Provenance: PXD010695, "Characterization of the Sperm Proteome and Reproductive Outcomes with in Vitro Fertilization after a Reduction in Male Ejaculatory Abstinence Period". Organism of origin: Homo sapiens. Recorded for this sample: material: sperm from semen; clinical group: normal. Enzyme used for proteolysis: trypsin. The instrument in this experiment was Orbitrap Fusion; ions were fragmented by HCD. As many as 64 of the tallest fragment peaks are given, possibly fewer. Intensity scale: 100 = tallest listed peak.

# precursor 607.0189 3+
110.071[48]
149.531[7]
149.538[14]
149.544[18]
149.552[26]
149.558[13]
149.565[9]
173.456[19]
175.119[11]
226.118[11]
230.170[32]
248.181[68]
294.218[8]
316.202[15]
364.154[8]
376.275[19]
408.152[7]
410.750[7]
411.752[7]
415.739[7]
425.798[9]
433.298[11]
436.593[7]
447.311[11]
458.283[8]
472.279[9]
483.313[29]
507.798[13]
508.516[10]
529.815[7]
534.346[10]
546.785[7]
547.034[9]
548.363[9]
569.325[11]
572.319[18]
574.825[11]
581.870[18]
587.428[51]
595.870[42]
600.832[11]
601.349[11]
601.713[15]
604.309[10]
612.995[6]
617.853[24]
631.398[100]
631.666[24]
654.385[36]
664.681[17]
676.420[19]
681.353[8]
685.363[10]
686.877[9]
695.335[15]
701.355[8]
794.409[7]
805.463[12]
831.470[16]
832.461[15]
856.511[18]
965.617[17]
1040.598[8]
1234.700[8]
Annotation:
376.275 y1
447.311 y2
548.363 y3
676.420 y5
805.463 y6
415.739 b6++
472.279 b7++
507.798 b8++
572.319 b9++
600.832 b10++
686.877 b12++
601.349 prec-NH3+++
230.170 whole tag
Candidate: (tmt)-GR(me)GTSQLAEGATAK(tmt)
How sure: 35%
Also possible: none of these (65%)
Measured neutral mass: 1818.035 Da